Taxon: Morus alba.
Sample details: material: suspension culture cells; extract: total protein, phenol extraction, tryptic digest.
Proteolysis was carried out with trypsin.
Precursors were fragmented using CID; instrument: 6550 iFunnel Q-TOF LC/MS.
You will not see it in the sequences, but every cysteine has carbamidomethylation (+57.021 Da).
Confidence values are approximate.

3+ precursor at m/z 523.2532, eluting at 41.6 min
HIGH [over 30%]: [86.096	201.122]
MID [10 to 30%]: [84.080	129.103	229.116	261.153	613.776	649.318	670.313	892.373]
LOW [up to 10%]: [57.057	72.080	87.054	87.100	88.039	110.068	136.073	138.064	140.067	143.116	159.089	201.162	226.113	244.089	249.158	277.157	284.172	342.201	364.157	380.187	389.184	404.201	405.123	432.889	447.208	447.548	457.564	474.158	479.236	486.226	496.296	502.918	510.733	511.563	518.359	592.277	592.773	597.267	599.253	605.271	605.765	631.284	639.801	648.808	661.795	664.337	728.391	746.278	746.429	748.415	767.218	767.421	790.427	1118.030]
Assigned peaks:
mz,ion
284.172,y2 +HK
486.226,y4 +SD
389.184,y6++ +YQ
892.373,y7 +D
613.776,y9++ +YK(carb)
670.313,y10++ +L
229.116,b2 +DL
342.201,b3 +L
129.103,y1-H2O
597.267,y5-NH3
605.271,y9-NH3++
661.795,y10-NH3++
88.039,a1
201.122,a2
84.080,Imm-K-NH3
86.096,Imm-L/I
110.068,Imm-H
136.073,Imm-Y
87.100,Imm-L/I isotope
Rank 1: DLLYK(carb)DYQSDHK
Confidence: likely
Could also be: n/a
Measured neutral mass: 1566.738 Da